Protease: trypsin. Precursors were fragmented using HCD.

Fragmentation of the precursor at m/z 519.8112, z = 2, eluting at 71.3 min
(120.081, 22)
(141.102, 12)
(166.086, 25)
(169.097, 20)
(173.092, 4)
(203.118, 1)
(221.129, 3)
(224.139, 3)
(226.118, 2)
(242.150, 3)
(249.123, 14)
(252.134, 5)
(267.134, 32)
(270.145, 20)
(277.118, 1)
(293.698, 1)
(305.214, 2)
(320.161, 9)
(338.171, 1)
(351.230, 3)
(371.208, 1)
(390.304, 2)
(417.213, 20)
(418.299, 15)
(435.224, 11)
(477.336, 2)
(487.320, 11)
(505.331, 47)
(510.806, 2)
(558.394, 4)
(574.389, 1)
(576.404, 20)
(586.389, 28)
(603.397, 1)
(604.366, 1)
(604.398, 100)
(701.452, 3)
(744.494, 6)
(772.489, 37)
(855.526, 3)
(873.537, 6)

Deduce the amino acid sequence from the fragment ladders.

In neutral form, the 2+ precursor at m/z 519.8112 has a mass of 1037.608 Da.

y ions read from the C-terminal end; the starting point is water plus a proton (19.018):
y1 166.086: +147.068 = F
y2 267.134: +101.048 = T
y3 338.171: +71.037 = A
y4 435.224: +97.053 = P
Mass difference, last y ion to MH+: 603.39 = residues not identified by this step

We read the b series from the N-terminus, starting from a proton (1.007):
b1 418.299: +417.292 = L/I with the terminal +304.21
b2 505.331: +87.032 = S
b3 604.398: +99.067 = V
b4 701.452: +97.054 = P
b5 772.489: +71.037 = A
b6 873.537: +101.048 = T
Between the last b ion and the whole peptide (MH+ - H2O): 147.07 = F

This spectrum was matched to (+304.21)-LSVPATF, which has a computed mass of 1037.608 Da. The masses do not tell L from I, so that choice is not read from the ladders.

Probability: 99%
Annotated peaks: 166.086: y1; 267.134: y2; 338.171: y3; 435.224: y4; 418.299: b1; 505.331: b2; 604.398: b3; 701.452: b4; 772.489: b5; 873.537: b6; 249.123: y2-H2O; 320.161: y3-H2O; 417.213: y4-H2O; 487.320: b2-H2O; 586.389: b3-H2O; 855.526: b6-H2O; 390.304: a1; 477.336: a2; 576.404: a3; 744.494: a5; 510.806: prec-H2O++; 141.102: internal-PA-CO; 169.097: internal-PA; 173.092: internal-AT; 252.134: internal-PAT-H2O; 270.145: internal-PAT; 120.081: imm. F; 305.214: cleaved tag